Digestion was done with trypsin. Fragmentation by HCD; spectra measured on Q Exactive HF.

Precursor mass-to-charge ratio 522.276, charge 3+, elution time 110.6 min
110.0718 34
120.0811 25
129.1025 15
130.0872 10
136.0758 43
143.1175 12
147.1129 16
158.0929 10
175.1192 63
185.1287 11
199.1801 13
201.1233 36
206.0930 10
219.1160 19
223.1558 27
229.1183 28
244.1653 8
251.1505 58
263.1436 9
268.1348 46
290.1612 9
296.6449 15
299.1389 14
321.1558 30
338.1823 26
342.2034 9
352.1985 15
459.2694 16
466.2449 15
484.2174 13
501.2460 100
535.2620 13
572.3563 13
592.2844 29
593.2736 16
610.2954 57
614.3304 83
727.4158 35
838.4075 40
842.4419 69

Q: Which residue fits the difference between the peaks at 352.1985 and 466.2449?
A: They sit 114.0464 apart, and that matches asparagine (N) (residue mass 114.0429).

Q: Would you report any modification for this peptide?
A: The answer is no.

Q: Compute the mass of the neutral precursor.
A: 1563.806 Da = 3 × (m/z − 1.00728).

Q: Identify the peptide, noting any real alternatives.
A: HLTNSGIDLLYYR
How sure: 0.99

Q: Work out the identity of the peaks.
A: imm. H = 110.0718, imm. Y = 136.0758, y(1)-NH3 = 158.0929, y(1) = 175.1192, internal ID-CO = 201.1233, a(2) = 223.1558, internal ID = 229.1183, b(2) = 251.1505, b(5)-H2O(2+) = 268.1348, b(6)-H2O(2+) = 296.6449, y(2)-NH3 = 321.1558, y(2) = 338.1823, internal IDL = 342.2034, b(3) = 352.1985, b(4) = 466.2449, y(3)-NH3 = 484.2174, y(3) = 501.2460, b(5)-H2O = 535.2620, b(6)-H2O = 592.2844, b(6)-NH3 = 593.2736, b(6) = 610.2954, y(4) = 614.3304, y(5) = 727.4158, b(8) = 838.4075, y(6) = 842.4419

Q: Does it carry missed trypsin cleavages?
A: Missed cleavages: none.

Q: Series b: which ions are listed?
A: b2, b3, b4, b6 and b8.

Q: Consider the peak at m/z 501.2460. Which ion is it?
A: Identity of m/z 501.2460: y(3) - the last 3 residues (YYR), charge 1+.

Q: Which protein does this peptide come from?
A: Carboxypeptidase (ctsa-2, Q94269, Caenorhabditis elegans), residues 216 to 228.